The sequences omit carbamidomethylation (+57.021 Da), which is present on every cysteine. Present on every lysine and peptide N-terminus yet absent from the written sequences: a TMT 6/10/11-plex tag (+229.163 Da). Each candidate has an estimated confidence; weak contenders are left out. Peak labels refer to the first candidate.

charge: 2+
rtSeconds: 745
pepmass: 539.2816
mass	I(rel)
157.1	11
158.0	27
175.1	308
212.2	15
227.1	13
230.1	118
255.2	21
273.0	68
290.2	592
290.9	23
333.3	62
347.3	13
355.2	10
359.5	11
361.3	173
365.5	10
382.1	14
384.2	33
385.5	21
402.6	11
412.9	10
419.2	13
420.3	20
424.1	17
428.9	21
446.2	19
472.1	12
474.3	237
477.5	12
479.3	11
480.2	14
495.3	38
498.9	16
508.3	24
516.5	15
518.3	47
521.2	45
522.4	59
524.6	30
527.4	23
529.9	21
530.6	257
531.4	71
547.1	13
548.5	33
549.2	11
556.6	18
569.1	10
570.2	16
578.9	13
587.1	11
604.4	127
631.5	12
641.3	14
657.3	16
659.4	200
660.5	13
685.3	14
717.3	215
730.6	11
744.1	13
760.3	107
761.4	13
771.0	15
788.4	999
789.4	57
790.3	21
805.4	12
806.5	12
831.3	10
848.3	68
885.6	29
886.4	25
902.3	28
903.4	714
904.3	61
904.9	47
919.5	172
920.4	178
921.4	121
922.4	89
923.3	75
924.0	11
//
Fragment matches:
y1+ +R	175.1
y2+ +D	290.2
y5+ +GQE	604.4
y6+ +L	717.3
b1+ +M	361.3
b2+ +L	474.3
b3+ +G	531.4
b4+ +Q	659.4
b5+ +E	788.4
b6+ +D	903.4
a1+	333.3
a5+	760.3
precursor-H2O++	530.6
b4+ isotope	660.5
b5+ isotope	789.4
b6+ isotope	904.3
Hits:
  MLGQEDR: 0.99
Chemical formula: C41[13C]4H77N12[15N]O15S | Mass error: -0.1 ppm | Intensity explained: 68% | Cleavages seen: 6 of 6 | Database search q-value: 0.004 | Specificity: one end was not made by the enzyme | Stretches of unproven order: none

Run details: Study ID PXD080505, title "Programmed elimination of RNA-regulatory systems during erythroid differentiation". Species listed for the study: Homo sapiens and Mus musculus. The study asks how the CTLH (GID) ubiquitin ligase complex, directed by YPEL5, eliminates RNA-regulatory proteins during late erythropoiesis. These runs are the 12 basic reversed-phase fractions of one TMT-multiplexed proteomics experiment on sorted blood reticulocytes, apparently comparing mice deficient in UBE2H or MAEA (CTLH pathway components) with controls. Conditions of this sample: material: sorted blood reticulocytes; method: TMT multiplexed, SPS-MS3 with FAIMS; fraction: BPRP fraction 12. Protein digestion was performed with trypsin. The method of fragmentation was CID. Fragments were measured at unit resolution, so match them within 0.5 m/z.